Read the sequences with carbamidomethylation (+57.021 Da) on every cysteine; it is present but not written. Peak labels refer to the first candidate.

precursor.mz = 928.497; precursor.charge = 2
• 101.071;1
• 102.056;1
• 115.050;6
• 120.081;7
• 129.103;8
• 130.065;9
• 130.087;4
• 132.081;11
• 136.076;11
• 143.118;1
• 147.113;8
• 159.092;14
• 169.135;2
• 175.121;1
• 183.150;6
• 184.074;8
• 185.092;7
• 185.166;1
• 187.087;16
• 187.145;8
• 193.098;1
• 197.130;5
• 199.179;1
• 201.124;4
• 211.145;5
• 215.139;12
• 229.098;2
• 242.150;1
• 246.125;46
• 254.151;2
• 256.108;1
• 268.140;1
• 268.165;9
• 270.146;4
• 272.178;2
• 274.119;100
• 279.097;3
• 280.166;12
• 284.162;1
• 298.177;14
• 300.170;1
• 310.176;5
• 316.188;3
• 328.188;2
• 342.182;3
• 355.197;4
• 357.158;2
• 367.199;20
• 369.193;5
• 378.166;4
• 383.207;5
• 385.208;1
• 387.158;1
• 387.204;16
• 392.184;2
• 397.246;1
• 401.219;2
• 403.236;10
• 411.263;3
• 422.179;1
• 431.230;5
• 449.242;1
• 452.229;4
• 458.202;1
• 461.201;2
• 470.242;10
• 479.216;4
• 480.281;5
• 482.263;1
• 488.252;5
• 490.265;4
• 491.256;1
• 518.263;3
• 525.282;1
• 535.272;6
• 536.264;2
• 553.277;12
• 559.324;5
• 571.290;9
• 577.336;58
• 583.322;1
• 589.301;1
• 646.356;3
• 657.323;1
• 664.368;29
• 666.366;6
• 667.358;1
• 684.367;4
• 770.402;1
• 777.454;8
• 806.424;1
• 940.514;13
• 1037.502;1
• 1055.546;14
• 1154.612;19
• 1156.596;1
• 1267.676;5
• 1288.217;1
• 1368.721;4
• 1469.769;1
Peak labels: y1 +K = 147.113, y2 +Y = 310.176, y3 +G = 367.199, y4 +L = 480.281, y5 +P = 577.336, y6 +S = 664.368, y7 +L = 777.454, y8 +Y = 940.514, y9 +D = 1055.546, y10 +V = 1154.612, b2 +SW = 274.119, b3 +L = 387.204, b4 +T = 488.252, b5 +T = 589.301, y1-H2O = 129.103, y1-NH3 = 130.087, y6-H2O = 646.356, b2-H2O = 256.108, b3-H2O = 369.193, b4-H2O = 470.242, b5-H2O = 571.290, b6-H2O = 684.367, a2 = 246.125, PL-CO internal = 183.150, SP internal = 185.092, LT-CO internal = 187.145, LT-H2O internal = 197.130, LS internal = 201.124, PL internal = 211.145, LT internal = 215.139, PLG internal = 268.165, WL-CO internal = 272.178, DY internal = 279.097, LSP-H2O internal = 280.166, LSP internal = 298.177, WL internal = 300.170, LTT internal = 316.188, IVD internal = 328.188, SPLG internal = 355.197, VDY internal = 378.166, WLT-H2O internal = 383.207, DYL internal = 392.184, WLT internal = 401.219, LSPL internal = 411.263, PLGY internal = 431.230, DYLS internal = 479.216, immonium Y = 136.076, immonium W = 159.092
Sequences that fit: {"SWLTTIVDYLSPLGYK": "99%"}
Monoisotopic mass: 1854.9768 Da; Cleavages seen: 14 of 15; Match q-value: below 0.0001; Source protein: Carbamoyl phosphate synthase arginine-specific large chain, mitochondrial (arg-3, Q7SH52); Protein positions: 1037-1052; Protein's organism: Neurospora crassa; Observed mass: 1854.979 Da; Order not shown by the fragments: S1-W2

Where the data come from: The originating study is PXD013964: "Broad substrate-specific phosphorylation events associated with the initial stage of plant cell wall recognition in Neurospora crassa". Origin (species): Neurospora crassa. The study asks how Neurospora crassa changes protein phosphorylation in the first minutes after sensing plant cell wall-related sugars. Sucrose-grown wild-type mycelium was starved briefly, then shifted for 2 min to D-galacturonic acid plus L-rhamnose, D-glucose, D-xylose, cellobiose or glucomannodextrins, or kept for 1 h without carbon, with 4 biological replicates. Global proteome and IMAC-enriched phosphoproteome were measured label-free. Sample conditions: strain: FGSC 2489; genotype: wild type; medium: Vogel's salts, pre-grown on 2% sucrose; treatment: D-xylose; dose: 2 mM; time: 2 minute. Protease for the digest: trypsin. Acquisition instrument: Q Exactive.